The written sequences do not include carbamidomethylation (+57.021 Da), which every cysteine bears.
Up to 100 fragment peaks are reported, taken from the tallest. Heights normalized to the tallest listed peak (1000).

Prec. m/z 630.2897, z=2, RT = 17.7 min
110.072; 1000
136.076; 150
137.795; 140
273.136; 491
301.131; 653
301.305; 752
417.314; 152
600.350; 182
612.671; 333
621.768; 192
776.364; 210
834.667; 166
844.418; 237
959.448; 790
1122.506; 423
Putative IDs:
1. HYDEDSAIGPR: 0.90
Molecular formula: C53H78N16O20
Precursor error: +5.6 ppm
Matched intensity: 67%
Cleavages seen: 4 of 10
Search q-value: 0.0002
Protein: Augurin (ECRG4, Q9H1Z8)
Organism: Homo sapiens
Neutral mass: 1258.565 Da
Residues the ladder does not order: E4-D5, S6-R11
Annotated peaks:
y6 600.35
y8 +ED 844.42
y9 +D 959.45
y10 +Y 1122.51
b2 +HY 301.13
a2 273.14
H immonium 110.07
Y immonium 136.08

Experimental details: Sample: Homo sapiens. The sample was digested using trypsin. Instrument and fragmentation method: Q Exactive HF-X, HCD.